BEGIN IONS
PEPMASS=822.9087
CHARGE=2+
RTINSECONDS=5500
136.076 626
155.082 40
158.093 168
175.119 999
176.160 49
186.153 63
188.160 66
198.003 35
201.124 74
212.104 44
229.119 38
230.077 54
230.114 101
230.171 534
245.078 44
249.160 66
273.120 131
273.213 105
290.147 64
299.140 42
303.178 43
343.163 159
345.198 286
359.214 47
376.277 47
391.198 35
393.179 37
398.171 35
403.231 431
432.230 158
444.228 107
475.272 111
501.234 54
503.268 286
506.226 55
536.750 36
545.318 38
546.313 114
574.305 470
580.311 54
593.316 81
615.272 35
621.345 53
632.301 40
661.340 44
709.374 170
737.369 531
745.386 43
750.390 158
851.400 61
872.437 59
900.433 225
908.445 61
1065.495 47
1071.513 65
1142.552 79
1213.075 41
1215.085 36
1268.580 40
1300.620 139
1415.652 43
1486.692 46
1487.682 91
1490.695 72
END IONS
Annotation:
ion	m/z
y1	175.12
y2	290.15
y3	403.23
y5	632.30
y6	745.39
y7	908.45
y8	1071.51
y9	1142.55
y11	1300.62
b1	345.20
b2	432.23
b3	503.27
b4	574.31
b5	737.37
b6	900.43
y1-NH3	158.09
y2-NH3	273.12
y4-NH3	501.23
y5-NH3	615.27
a3	475.27
a4	546.31
a5	709.37
a6	872.44
int. DL-CO	201.12
int. SAA-H2O	212.10
int. DL	229.12
int. ND	230.08
int. SAA	230.11
int. LND	343.16
int. YLN	391.20
int. SAAY	393.18
int. AYY	398.17
int. YLND	506.23
imm(Y)	136.08
whole tag	230.17
Shortlist:
#1 (tmt)-DSAAYYLNDLDR: 99%
Modifications: a TMT 6/10/11-plex tag on the N-terminus
Precursor mass error: +2.1 ppm
Share of listed intensity explained: 79%
Cleavages seen: 10 of 11
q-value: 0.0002
Neutral mass: 1643.803 Da
Specificity: one end was not made by the enzyme

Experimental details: The sample was sourced from Mus musculus. Experimental condition: material: spinal cord, Triton X-100 insoluble fraction; extract: 0.5% Triton X-100 insoluble fraction. Digested with trypsin. The instrument used was Orbitrap Fusion Lumos.